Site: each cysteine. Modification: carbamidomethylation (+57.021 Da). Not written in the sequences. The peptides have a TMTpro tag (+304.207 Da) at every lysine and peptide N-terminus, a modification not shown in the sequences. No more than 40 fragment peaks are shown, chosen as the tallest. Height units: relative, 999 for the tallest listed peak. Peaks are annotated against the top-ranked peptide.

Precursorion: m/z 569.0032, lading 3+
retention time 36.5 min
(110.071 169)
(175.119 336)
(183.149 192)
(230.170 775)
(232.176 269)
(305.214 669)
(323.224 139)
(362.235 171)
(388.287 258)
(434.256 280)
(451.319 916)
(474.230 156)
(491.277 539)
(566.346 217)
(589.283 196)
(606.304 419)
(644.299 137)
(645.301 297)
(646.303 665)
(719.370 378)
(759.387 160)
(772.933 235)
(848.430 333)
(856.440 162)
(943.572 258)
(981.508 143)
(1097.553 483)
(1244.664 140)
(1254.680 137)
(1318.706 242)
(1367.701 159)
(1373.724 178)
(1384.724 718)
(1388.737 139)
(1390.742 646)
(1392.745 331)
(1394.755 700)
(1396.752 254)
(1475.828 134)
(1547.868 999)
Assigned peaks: y1 at 451.319; y2 at 566.346; b1 at 434.256; b2 at 491.277; b3 at 606.304; b6 at 1254.680; cleaved tag at 305.214
Hits:
1. EGDTKDK (prob. 98%)
Modified residues: only the fixed ones
Molecular formula: C55[13C]21H128N12[15N]6O24
Bonds covered: 5 of 6
Measured neutral mass: 1703.988 Da

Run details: Species of origin: Mus musculus. The sample: material: chondrocytes; extract: total protein (unenriched); fraction: 12. Protease for the digest: trypsin. The instrument used was Orbitrap Fusion Lumos.